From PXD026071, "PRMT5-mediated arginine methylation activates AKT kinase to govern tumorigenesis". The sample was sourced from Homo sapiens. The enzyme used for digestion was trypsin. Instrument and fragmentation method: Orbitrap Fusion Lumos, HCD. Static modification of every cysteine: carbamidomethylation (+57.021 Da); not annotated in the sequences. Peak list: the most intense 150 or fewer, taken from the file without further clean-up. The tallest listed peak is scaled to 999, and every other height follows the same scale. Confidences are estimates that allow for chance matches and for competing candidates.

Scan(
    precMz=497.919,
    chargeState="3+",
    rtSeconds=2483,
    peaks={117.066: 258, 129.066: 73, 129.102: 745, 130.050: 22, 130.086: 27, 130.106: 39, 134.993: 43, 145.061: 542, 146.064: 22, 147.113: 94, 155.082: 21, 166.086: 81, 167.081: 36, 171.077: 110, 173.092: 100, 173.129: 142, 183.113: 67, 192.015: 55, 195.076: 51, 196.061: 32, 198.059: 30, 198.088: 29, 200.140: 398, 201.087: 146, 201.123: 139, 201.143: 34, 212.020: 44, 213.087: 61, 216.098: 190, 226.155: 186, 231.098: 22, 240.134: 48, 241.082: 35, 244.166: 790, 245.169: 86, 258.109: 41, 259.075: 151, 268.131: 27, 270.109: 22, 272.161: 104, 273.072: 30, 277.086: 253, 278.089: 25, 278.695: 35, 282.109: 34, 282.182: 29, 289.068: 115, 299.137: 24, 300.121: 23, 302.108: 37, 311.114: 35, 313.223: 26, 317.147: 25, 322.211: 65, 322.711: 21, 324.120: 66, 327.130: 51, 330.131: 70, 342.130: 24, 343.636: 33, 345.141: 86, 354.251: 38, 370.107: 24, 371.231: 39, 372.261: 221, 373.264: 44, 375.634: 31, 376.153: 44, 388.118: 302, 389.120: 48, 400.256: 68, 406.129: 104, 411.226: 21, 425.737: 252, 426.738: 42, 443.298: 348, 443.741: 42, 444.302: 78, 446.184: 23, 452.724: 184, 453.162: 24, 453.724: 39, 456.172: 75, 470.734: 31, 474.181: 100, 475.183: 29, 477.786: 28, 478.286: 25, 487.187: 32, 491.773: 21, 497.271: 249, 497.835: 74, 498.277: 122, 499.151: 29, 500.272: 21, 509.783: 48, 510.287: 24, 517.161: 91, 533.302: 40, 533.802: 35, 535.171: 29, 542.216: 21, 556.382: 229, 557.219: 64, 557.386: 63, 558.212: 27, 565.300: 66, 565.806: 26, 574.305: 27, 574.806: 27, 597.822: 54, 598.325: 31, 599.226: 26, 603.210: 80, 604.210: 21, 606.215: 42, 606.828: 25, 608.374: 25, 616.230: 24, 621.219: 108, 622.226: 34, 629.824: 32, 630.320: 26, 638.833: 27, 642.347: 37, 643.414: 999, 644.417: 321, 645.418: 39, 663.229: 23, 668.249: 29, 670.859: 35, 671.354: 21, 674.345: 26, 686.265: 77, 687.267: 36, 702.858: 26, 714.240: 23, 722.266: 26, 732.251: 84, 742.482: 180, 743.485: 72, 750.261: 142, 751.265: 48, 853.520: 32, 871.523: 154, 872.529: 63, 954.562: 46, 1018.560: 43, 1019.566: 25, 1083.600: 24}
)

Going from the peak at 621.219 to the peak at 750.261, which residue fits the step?
Delta = 129.042; match: glutamate (E) (residue mass 129.043).

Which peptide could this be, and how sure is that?
1. SGAEEM(+15.99)EVSLAKPK, 0.99

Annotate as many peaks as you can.
  117.066 a2
  129.066 internal GA
  129.102 y1-H2O
  130.086 y1-NH3
  130.106 y1-H2O+i
  145.061 b2
  146.064 b2+i
  147.113 y1
  173.092 internal AE-CO
  173.129 internal SL-CO
  183.113 internal SL-H2O
  198.088 b3-H2O
  200.140 internal AK
  201.087 internal AE
  201.123 internal SL
  201.143 internal AK+i
  216.098 b3
  226.155 y2-H2O
  244.166 y2
  245.169 y2+i
  258.109 internal GAE
  259.075 internal EM(+15.99)-H2O
  272.161 internal SLA
  277.086 internal EM(+15.99)
  278.089 internal EM(+15.99)+i
  278.695 y5^2
  313.223 internal LAK
  317.147 a4
  322.211 y6^2
  322.711 y6^2+i
  327.130 b4-H2O
  330.131 internal AEE
  345.141 b4
  354.251 y3-H2O
  371.231 internal VSLA
  372.261 y3
  373.264 y3+i
  376.153 internal M(+15.99)EV
  388.118 internal EEM(+15.99)-H2O
  389.120 internal EEM(+15.99)-H2O+i
  400.256 internal SLAK
  406.129 internal EEM(+15.99)
  443.298 y4
  444.302 y4+i
  456.172 b5-H2O
  474.181 b5
  475.183 b5+i
  477.786 y9-CH4SO^2
  478.286 y9-CH4SO^2+i
  509.783 y9^2
  510.287 y9^2+i
  535.171 internal EEM(+15.99)E
  556.382 y5
  557.219 b6-CH4SO
  557.386 y5+i
  565.300 y10-H2O^2
  565.806 y10-H2O^2+i
  574.305 y10^2
  574.806 y10^2+i
  603.210 b6-H2O
  604.210 b6-H2O+i
  606.828 y11-CH4SO^2
  621.219 b6
  622.226 b6+i
  629.824 y11-H2O^2
  630.320 y11-H2O^2+i
  638.833 y11^2
  642.347 y12-CH4SO^2
  643.414 y6
  644.417 y6+i
  645.418 y6+2i
  670.859 y13-CH4SO^2
  674.345 y12^2
  686.265 b7-CH4SO
  687.267 b7-CH4SO+i
  702.858 y13^2
  722.266 a7
  732.251 b7-H2O
  742.482 y7
  743.485 y7+i
  750.261 b7
  751.265 b7+i
  853.520 y8-H2O
  871.523 y8
  872.529 y8+i
  954.562 y9-CH4SO
  1018.560 y9
  1019.566 y9+i
  1083.600 y10-CH4SO

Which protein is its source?
RAC-alpha serine/threonine-protein kinase (AKT1, P31749), residues 129 to 142.